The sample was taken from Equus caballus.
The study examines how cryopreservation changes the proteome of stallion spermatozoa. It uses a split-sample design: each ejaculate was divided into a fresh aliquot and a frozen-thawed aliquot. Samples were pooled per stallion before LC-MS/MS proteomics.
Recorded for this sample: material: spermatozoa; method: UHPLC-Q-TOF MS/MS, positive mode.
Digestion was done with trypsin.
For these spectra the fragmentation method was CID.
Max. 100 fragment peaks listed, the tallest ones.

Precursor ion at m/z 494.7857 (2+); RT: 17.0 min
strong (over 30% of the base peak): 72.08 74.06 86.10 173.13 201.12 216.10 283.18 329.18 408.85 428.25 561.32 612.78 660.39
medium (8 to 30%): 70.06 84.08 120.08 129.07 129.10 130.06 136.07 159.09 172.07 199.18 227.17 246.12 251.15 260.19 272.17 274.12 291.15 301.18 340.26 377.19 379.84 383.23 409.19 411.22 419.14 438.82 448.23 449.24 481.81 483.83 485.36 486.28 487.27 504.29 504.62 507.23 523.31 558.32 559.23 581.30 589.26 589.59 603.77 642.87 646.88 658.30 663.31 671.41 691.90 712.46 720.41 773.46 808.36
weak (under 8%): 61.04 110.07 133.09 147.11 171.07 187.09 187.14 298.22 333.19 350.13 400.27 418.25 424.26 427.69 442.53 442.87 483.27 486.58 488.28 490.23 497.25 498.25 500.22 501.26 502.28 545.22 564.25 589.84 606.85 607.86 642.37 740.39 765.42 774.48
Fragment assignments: y3 +MAR (377.19); y4 +A (448.23); y5 +I (561.32); y6 +V (660.39); y7 +L (773.46); b2 +TN (216.10); b3 +L (329.18); b4 +V (428.25); b4-NH3 (411.22); a1 (74.06); imm. V (72.08); imm. L/I (86.10)
Peptide: TNLVIAMAR (0.98)
Mods: none
Calculated mass: 987.5535 Da
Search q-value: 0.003
Termini: one end was not made by the enzyme
Order not shown by the fragments: T1-N2, M7-R9